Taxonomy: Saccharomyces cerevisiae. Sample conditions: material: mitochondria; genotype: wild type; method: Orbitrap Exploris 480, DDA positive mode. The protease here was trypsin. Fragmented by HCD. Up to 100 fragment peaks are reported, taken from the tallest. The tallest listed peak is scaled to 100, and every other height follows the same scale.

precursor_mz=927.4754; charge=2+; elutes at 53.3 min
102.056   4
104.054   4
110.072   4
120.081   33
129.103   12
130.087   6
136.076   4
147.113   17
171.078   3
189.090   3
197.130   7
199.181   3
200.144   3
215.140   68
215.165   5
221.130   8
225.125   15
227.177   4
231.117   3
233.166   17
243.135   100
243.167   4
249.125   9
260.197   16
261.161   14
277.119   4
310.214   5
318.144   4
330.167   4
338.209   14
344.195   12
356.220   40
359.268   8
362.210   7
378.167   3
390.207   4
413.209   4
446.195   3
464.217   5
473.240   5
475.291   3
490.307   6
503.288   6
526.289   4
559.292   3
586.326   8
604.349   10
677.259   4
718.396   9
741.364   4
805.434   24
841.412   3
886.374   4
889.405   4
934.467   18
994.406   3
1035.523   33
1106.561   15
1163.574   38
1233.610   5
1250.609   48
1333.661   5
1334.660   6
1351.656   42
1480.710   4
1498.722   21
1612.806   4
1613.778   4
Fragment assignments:
102.06 → a1
104.05 → M immonium
120.08 → F immonium
129.10 → y1-H2O
130.09 → y1-NH3
147.11 → y1
171.08 → int. TS-H2O
189.09 → int. TS
199.18 → int. II-CO
215.14 → a2
221.13 → int. FT-CO
225.13 → b2-H2O
227.18 → int. II
231.12 → int. MV
233.17 → int. IF-CO
243.14 → b2
243.17 → y2-NH3
249.13 → int. FT
260.20 → y2
261.16 → int. IF
338.21 → b3-H2O
356.22 → b3
359.27 → y3
362.21 → int. IFT
475.29 → a4
490.31 → y4
503.29 → b4
586.33 → b5-H2O
604.35 → y5
718.40 → y6
741.36 → y14-NH3²⁺
805.43 → y7
934.47 → y8
1035.52 → y9
1106.56 → y10
1163.57 → y11
1250.61 → b12
1333.66 → y13-H2O
1334.66 → y13-H2O 13C
1351.66 → y13
1480.71 → y14-H2O
1498.72 → y14
Rank 1: EIIFTSGATESNNMVLK
Confidence: 0.99
Mods: none
Chemical formula: C80H132N20O28S
Theoretical neutral mass: 1852.9241 Da
Bonds covered: 14 of 16
From protein: Cysteine desulfurase, mitochondrial (NFS1, P25374)
Residues: 161-177